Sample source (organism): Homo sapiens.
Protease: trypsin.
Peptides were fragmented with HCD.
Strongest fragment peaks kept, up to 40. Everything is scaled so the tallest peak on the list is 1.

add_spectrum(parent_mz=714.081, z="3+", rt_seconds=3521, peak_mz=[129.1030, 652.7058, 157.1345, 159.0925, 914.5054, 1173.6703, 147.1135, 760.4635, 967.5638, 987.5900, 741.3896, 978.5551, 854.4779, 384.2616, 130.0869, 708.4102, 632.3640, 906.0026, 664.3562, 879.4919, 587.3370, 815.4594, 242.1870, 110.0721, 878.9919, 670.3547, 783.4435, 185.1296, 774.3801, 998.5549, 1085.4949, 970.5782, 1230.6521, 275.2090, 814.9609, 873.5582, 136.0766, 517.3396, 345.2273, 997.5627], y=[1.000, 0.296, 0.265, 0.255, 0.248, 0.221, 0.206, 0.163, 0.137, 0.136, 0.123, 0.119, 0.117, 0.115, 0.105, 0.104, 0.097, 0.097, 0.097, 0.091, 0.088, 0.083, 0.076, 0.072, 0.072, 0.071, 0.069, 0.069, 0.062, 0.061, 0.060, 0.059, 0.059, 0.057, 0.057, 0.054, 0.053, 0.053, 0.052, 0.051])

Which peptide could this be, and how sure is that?
ALKAQNDLIWNIKDELKK (confident, 99%)

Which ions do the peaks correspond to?
y1-H2O (129.1030); y1-NH3 (130.0869); y1 (147.1135); a2 (157.1345); imm(W) (159.0925); b2 (185.1296); internal-LK (242.1870); y2 (275.2090); b4 (384.2616); y4 (517.3396); y9++ (587.3370); y5 (632.3640); y16+++ (652.7058); precursor-NH3+++ (708.4102); b7 (741.3896); y6 (760.4635); y13++ (814.9609); y13++ 13C (815.4594); b8 (854.4779); y14++ (878.9919); y14++ 13C (879.4919); y15-NH3++ (906.0026); y15++ (914.5054); b9 (967.5638); y16++ (978.5551); y8 (987.5900); b17++ (997.5627); y9 (1173.6703)